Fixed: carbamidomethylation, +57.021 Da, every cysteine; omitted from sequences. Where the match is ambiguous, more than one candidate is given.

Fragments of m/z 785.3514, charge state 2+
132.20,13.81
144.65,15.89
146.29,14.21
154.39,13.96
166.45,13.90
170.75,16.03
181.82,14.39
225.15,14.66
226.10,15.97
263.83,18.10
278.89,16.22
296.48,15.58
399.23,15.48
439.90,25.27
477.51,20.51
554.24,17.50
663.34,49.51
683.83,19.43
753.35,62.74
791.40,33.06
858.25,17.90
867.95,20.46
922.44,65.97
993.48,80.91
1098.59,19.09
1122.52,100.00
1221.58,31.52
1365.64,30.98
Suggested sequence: GM[Oxidation]GSVEAMQTGSKDR
Match probability: 99%
Modifications: oxidation on M2
Error: -2.6 ppm
Explained intensity: 57%
Bonds covered: 7 of 14
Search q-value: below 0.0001
Protein: Inosine-5'-monophosphate dehydrogenase (guaB, A5FHS6)
Residues: 390-404
Protein's organism: Flavobacterium johnsoniae
Precursor neutral mass: 1568.688 Da
Fragment ions:
- 663.34: y6
- 791.40: y7
- 922.44: y8
- 993.48: y9
- 1122.52: y10
- 1221.58: y11
- 1365.64: y13
- 753.35: prec-CH4SO++

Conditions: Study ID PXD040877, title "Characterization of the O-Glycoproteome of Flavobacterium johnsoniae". Sampled organism(s): Flavobacterium johnsoniae UW101. The study characterises the O-glycoproteome of the gliding Bacteroidota bacterium Flavobacterium johnsoniae, identifying glycosylation sites and the major glycan structure. Cells were fractionated into membrane (cell envelope), soluble and culture fluid fractions. Each fraction was separated by SDS-PAGE into 12 bands and analysed. Sample conditions: strain: UW101; extract: SDS-PAGE gel bands, trypsin digest. The proteins underwent trypsin digestion. Acquired on Orbitrap Fusion Lumos.